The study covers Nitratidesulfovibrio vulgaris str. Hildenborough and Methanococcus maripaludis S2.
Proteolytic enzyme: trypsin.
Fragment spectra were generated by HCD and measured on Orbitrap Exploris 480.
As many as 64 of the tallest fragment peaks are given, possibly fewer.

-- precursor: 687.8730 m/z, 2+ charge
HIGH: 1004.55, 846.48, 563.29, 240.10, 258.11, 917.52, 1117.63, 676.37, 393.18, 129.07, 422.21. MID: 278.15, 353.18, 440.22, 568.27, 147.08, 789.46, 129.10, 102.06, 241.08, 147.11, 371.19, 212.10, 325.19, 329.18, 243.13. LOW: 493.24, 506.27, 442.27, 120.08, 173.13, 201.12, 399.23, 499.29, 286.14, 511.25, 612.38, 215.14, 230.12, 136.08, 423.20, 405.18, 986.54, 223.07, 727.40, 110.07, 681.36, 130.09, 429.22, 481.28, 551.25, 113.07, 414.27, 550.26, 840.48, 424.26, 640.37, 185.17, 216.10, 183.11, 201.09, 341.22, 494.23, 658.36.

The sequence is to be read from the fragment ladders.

Since the precursor at m/z 687.8730 has charge 2+, its neutral mass is 1373.731 Da.

y ions in order from the C-terminus, measured from water plus a proton (19.018):
y1 147.11: +128.09 = K
y2 278.15: +131.04 = M
y3 393.18: +115.03 = D
y4 506.27: +113.09 = L/I
y5 563.29: +57.02 = G
y6 676.37: +113.08 = L/I
y7 789.46: +113.09 = L/I
y8 846.48: +57.02 = G
y9 917.52: +71.04 = A
y10 1004.55: +87.03 = S
y11 1117.63: +113.08 = L/I
Step from the last y ion to MH+: 257.11 = perhaps A + W, or E + Q (order unknown)

The b-ion series, read from the N-terminus, with a start of 1.007 (one proton):
b2 258.11: +257.10 = perhaps A + W, or E + Q (order unknown)
b3 371.19: +113.08 = L/I

The steps fix <gap 257.10>LSAGLLGLDMK, where a mass stands for residues that they leave open. L = Leu or Ile.

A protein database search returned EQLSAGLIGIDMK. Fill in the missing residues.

- EQ: calculated 257.101, observed 257.10
Whole peptide: calculated 1373.722 Da, measured 1373.731.

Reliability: 99%
Peak annotations:
- a1, 102.06
- int(AG), 129.07
- y1-H2O, 129.10
- y1-NH3, 130.09
- y1, 147.11
- int(LS-CO), 173.13
- int(LS-H2O), 183.11
- int(LS), 201.12
- int(SAG), 216.10
- a2, 230.12
- b2-H2O, 240.10
- b2-NH3, 241.08
- b2, 258.11
- y2, 278.15
- int(GID), 286.14
- int(QLS), 329.18
- int(GLIG), 341.22
- b3-H2O, 353.18
- b3, 371.19
- y3, 393.18
- int(IGID), 399.23
- b4-H2O, 440.22
- y4, 506.27
- b5-H2O, 511.25
- y5, 563.29
- b6-H2O, 568.27
- y6-H2O, 658.36
- y6, 676.37
- b7-H2O, 681.36
- y7, 789.46
- y8, 846.48
- y9, 917.52
- y10-H2O, 986.54
- y10, 1004.55
- y11, 1117.63